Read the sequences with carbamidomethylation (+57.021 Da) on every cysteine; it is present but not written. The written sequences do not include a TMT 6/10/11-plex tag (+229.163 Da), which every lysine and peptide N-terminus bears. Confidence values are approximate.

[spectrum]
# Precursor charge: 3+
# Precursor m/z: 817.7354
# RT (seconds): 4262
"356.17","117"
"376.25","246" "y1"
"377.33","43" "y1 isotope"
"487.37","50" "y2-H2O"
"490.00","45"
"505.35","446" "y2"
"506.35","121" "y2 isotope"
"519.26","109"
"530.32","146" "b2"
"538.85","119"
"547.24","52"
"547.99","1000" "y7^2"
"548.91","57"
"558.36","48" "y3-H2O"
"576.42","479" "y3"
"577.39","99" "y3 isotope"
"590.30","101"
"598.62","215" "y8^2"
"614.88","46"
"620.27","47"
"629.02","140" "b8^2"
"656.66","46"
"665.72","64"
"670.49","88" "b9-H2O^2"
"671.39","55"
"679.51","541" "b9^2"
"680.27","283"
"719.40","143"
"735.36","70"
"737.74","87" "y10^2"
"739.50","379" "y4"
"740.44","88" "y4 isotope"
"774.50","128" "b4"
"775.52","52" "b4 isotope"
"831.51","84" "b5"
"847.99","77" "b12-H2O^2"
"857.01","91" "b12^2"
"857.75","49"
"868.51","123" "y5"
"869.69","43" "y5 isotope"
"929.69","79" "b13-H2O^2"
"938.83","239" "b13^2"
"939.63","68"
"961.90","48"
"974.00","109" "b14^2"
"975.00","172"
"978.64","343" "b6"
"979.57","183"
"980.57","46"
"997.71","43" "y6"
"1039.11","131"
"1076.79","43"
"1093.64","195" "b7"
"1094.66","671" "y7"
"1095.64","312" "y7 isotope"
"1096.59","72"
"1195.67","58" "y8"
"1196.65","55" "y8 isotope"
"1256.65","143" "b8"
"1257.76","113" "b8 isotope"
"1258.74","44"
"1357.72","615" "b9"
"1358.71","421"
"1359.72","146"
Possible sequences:
1. WNPFGFDYTPEEYAEK (confidence 99%)
Modified residues: only the fixed ones; Chemical formula: C111[13C]8H161N21[15N]2O33; Monoisotopic mass: 2450.1836 Da; Precursor error: +0.3 ppm; Intensity explained: 74%; Cleavages seen: 13 of 15; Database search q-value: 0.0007; Protein: Plastid light harvesting protein (PCAL00307_LOCUS8122, A0A6S8TQ14); Residues: 180-195; Precursor neutral mass: 2450.184 Da; Order not shown by the fragments: W1-N2, P3-F4

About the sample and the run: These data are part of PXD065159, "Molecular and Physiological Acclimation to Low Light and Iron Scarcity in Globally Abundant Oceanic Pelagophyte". The specimen is from Pelagomonas calceolata. Experimental condition: strain: CCMP1756; material: cells; medium: Aquil synthetic seawater; mixed conditions: iron replete, deplete and resupply at high and low light, day and night, plus pooled reference; fraction: 3. Protein cleavage by trypsin. Mass spectrometer LTQ Orbitrap Velos, fragmentation CID. Fragment m/z values are accurate only to about 0.5.